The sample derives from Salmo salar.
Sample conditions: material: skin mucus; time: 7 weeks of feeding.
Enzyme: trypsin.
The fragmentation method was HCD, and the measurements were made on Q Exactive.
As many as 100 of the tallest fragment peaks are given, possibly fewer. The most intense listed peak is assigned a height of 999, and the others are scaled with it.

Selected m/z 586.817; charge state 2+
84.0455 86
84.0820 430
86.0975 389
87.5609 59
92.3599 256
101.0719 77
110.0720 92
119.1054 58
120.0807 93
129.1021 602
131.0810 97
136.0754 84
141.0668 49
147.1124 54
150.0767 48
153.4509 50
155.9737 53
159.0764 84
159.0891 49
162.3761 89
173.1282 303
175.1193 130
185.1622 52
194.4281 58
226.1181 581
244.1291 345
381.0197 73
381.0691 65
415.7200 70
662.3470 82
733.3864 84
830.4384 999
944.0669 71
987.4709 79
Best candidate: GSVVPAGETISR
Probability: 90%
Could also be: none
Theoretical neutral mass: 1171.6197 Da; Explained intensity: 48%; Order not fixed by the main ion series: G1-V3, G7-S11
Marked peaks: 84.0455 = imm E-H2O, 86.0975 = imm L/I, 175.1193 = y(1), 226.1181 = b(3)-H2O, 244.1291 = b(3), 415.7200 = y(8)(2+), 662.3470 = y(6), 733.3864 = y(7), 830.4384 = y(8)